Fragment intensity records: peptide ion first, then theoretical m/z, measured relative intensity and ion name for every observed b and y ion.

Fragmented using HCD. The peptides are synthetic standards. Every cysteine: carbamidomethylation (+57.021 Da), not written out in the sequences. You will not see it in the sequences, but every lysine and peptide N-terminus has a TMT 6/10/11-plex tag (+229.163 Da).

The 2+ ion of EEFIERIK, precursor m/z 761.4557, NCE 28
359.213  76 (b1+) | 376.276  100 (y1+) | 444.297  5 (y5++) | 488.255  92 (b2+) | 489.360  57 (y2+) |
517.279  43 (b6++) | 517.832  51 (y6++) | 573.821  9 (b7++) | 582.353  80 (y7++) | 635.324  75 (b3+) |
645.461  75 (y3+) | 748.408  50 (b4+) | 774.503  24 (y4+) | 877.450  72 (b5+) | 887.588  27 (y5+) |
1033.552  39 (b6+) | 1034.656  69 (y6+) | 1146.636  36 (b7+) | 1163.699  73 (y7+)

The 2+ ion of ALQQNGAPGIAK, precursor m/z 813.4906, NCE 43
301.207  100 (b1+) | 376.276  47 (y1+) | 414.291  61 (b2+) | 447.313  45 (y2+) | 542.350  50 (b3+) |
560.397  9 (y3+) | 617.418  9 (y4+) | 670.409  21 (b4+) | 714.471  94 (y5+) | 784.451  23 (b5+) |
785.508  7 (y6+) | 841.473  31 (b6+) | 842.530  14 (y7+) | 912.510  23 (b7+) | 956.573  5 (y8+) |
1066.584  6 (b9+) | 1084.631  3 (y9+) | 1179.668  2 (b10+) | 1325.774  2 (y11+)

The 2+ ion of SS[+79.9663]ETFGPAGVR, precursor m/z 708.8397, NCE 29
175.119  100 (y1+) | 274.187  8 (y2+) | 317.202  53 (b1+) | 331.209  22 (y3+) | 402.246  5 (y4+) |
484.201  36 (b2+) | 499.299  33 (y5+) | 556.320  73 (y6+) | 613.243  17 (b3+) | 703.389  60 (y7+) |
714.291  9 (b4+) | 804.436  54 (y8+) | 861.359  9 (b5+) | 918.381  25 (b6+) | 933.479  81 (y9+) |
1086.471  8 (b8+) | 1242.561  15 (b10+)

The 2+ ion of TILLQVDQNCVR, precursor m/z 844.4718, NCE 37
175.119  34 (y1+) | 274.187  7 (y2+) | 331.218  69 (b1+) | 434.218  7 (y3+) | 444.302  60 (b2+) |
548.261  6 (y4+) | 557.386  71 (b3+) | 670.470  42 (b4+) | 676.320  100 (y5+) | 791.346  16 (y6+) |
798.529  41 (b5+) | 890.415  17 (y7+) | 897.597  13 (b6+) | 1012.624  24 (b7+) | 1018.473  25 (y8+) |
1131.557  31 (y9+) | 1140.683  4 (b8+) | 1244.642  31 (y10+) | 1254.725  3 (b9+) | 1357.726  21 (y11+) |
1414.756  3 (b10+)

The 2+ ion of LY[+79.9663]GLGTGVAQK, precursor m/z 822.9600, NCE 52
343.254  100 (b1+) | 376.276  42 (y1+) | 504.334  18 (y2+) | 575.371  21 (y3+) | 586.284  47 (b2+) |
643.305  40 (b3+) | 731.461  4 (y5+) | 756.389  14 (b4+) | 813.411  11 (b5+) | 971.480  3 (b7+)

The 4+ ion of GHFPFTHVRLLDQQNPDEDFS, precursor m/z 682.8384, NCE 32
106.050  15 (y1+) | 253.118  29 (y2+) | 286.163  6 (b3++) | 334.690  3 (b4++) | 368.145  3 (y3+) |
424.251  15 (b2+) | 512.300  3 (b11+++) | 527.277  9 (b7++) | 550.642  12 (b12+++) | 571.319  21 (b3+) |
576.811  12 (b8++) | 593.328  21 (b13+++) | 636.014  53 (b14+++) | 654.862  18 (b9++) | 674.029  100 (b15+++) |
706.380  3 (b16+++) | 711.404  9 (b10++) | 744.722  21 (b17+++) | 767.946  24 (b11++) | 787.736  12 (b18+++) |
825.459  41 (b12++) | 889.489  24 (b13++) | 916.488  6 (b6+) | 953.518  32 (b14++) | 1010.539  71 (b15++) |
1238.614  3 (b19++)

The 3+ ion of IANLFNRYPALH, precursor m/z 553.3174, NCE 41
156.077  100 (y1+) | 269.161  6 (y2+) | 340.198  1 (y3+) | 343.254  12 (b1+) | 414.291  12 (b2+) |
437.251  4 (y4+) | 528.334  31 (b3+) | 529.819  34 (b7++) | 611.351  10 (b8++) | 641.418  21 (b4+) |
659.877  16 (b9++) | 695.396  23 (b10++) | 751.938  2 (b11++) | 788.487  9 (b5+) | 870.458  2 (y7+) |
902.530  7 (b6+) | 1017.526  2 (y8+) | 1318.747  7 (b9+) | 1389.784  1 (b10+)

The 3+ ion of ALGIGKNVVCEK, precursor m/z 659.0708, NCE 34
301.207  100 (b1+) | 333.178  3 (y3++) | 376.276  61 (y1+) | 382.712  1 (y4++) | 414.291  51 (b2+) |
471.313  35 (b3+) | 499.842  34 (b6++) | 505.318  24 (y2+) | 556.863  67 (b7++) | 584.397  27 (b4+) |
606.397  85 (b8++) | 641.418  9 (b5+) | 655.932  60 (b9++) | 665.349  73 (y3+) | 667.897  8 (y7++) |
696.408  37 (y8++) | 735.947  14 (b10++) | 752.950  9 (y9++) | 764.417  44 (y4+) | 781.460  43 (y10++) |
800.468  17 (b11++) | 838.003  36 (y11++) | 863.486  10 (y5+) | 977.529  12 (y6+) | 1112.719  1 (b7+) |
1211.788  1 (b8+)

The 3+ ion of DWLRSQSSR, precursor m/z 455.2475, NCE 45
175.119  41 (y1+) | 262.151  10 (y2+) | 345.197  100 (b1+) | 349.183  16 (y3+) | 360.691  2 (y6++) |
400.734  7 (b4++) | 417.233  2 (y7++) | 444.250  2 (b5++) | 477.242  10 (y4+) | 508.280  2 (b6++) |
510.273  12 (y8++) | 531.276  43 (b2+) | 564.274  35 (y5+) | 595.312  2 (b8++) | 644.361  11 (b3+) |
833.459  1 (y7+)

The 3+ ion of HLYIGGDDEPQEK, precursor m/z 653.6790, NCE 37
240.660  3 (b2++) | 317.192  4 (y3++) | 322.192  15 (b3++) | 365.718  55 (y4++) | 367.229  55 (b1+) |
376.276  71 (y1+) | 378.734  3 (b4++) | 407.245  5 (b5++) | 435.755  3 (b6++) | 480.313  84 (b2+) |
493.269  8 (b7++) | 505.318  80 (y2+) | 550.782  11 (b8++) | 633.377  48 (y3+) | 643.377  100 (b3+) |
730.430  80 (y4+) | 756.461  31 (b4+) | 813.482  10 (b5+) | 859.472  4 (y5+) | 870.503  6 (b6+) |
974.499  3 (y6+) | 985.530  11 (b7+) | 1100.557  27 (b8+) | 1229.600  15 (b9+)

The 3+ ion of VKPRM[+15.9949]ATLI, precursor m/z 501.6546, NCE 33
132.102  100 (y1+) | 245.186  41 (y2+) | 329.239  14 (b1+) | 343.752  47 (b2++) | 470.329  25 (b4++) |
579.365  10 (b6++) | 587.863  24 (y8++) | 629.889  84 (b7++) | 686.431  92 (b8++) | 817.460  10 (y7+)

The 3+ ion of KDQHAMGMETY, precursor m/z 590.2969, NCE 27
182.081  49 (y1+) | 283.129  49 (y2+) | 351.731  10 (b2++) | 412.171  2 (y3+) | 415.760  2 (b3++) |
484.290  15 (b4++) | 519.808  28 (b5++) | 585.329  35 (b6++) | 613.839  46 (b7++) | 679.360  45 (b8++) |
702.455  3 (b2+) | 743.881  100 (b9++) | 794.405  24 (b10++)